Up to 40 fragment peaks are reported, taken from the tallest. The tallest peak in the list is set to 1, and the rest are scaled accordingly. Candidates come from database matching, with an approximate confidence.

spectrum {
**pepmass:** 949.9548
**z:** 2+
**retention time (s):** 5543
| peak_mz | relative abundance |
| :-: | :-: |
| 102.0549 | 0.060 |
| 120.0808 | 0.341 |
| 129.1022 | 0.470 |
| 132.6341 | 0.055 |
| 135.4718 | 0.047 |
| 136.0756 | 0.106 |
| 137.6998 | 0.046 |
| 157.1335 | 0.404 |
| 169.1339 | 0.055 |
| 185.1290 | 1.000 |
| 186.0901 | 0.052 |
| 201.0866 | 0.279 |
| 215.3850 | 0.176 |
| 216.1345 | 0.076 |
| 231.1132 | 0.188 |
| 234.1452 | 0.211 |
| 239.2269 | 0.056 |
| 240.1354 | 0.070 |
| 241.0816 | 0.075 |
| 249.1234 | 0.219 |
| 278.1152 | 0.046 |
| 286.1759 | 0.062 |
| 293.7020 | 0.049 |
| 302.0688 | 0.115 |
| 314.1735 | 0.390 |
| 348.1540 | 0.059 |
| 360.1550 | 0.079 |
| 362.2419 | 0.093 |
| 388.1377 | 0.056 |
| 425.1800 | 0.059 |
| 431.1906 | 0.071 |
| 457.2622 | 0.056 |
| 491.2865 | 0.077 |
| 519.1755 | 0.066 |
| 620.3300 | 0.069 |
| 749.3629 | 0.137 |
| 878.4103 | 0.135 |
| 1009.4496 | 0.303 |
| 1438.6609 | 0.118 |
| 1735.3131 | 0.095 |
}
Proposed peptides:
- IAEFTTNLMEEEEKSK (0.99)
Mods: none | Molecular formula: C81H131N19O31S | Monoisotopic mass: 1897.8979 Da | Precursor error: -1.5 ppm | Cleavages seen: 10 of 15
Ion assignments:
  234.15 y2
  362.24 y3
  491.29 y4
  620.33 y5
  749.36 y6
  878.41 y7
  1009.45 y8
  1438.66 y12
  185.13 b2
  314.17 b3
  129.10 y1-H2O
  216.13 y2-H2O
  157.13 a2
  286.18 a3
  201.09 int(AE)
  231.11 int(FT-H2O)
  249.12 int(FT)
  348.15 int(AEF)
  388.14 int(EEE)
  519.18 int(MEEE)
  102.05 E immonium
  120.08 F immonium

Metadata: Peptides were produced with trypsin as the protease. Instrument: Q Exactive HF.